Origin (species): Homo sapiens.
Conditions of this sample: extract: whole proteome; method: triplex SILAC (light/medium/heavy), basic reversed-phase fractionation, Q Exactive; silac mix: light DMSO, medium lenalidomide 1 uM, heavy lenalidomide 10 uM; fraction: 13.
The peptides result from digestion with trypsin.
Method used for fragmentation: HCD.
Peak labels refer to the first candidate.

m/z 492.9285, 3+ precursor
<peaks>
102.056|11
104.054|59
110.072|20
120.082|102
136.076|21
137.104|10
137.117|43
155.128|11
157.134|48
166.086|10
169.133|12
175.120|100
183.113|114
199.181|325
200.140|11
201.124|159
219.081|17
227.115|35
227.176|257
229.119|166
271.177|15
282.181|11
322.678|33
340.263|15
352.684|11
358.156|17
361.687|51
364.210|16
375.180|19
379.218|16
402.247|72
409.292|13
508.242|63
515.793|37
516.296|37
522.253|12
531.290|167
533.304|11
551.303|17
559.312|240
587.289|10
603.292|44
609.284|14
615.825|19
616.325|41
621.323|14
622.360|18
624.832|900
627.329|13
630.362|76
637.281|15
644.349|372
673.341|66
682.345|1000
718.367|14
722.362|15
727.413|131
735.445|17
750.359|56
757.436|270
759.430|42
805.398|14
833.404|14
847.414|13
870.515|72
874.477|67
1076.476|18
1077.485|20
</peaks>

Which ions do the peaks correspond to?
| m/z | ion |
|---|---|
| 102.056 | immonium E |
| 104.054 | immonium M |
| 120.082 | immonium F |
| 175.120 | y1 |
| 201.124 | a2 |
| 219.081 | internal MS |
| 229.119 | b2 |
| 271.177 | y2-NH3 |
| 364.210 | y6(2+) |
| 375.180 | internal MSR |
| 402.247 | y3 |
| 515.793 | y8(2+) |
| 516.296 | y8(2+)+i |
| 522.253 | internal MSRF |
| 531.290 | y4 |
| 559.312 | y9(2+) |
| 603.292 | b5 |
| 615.825 | y10-H2O(2+) |
| 616.325 | y10-NH3(2+) |
| 624.832 | y10(2+) |
| 630.362 | y5 |
| 673.341 | y11-H2O(2+) |
| 682.345 | y11(2+) |
| 727.413 | y6 |
| 750.359 | b6 |
| 847.414 | b7 |
| 874.477 | y7 |

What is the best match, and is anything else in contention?
LDMSRFPVENIR
Probability: 99%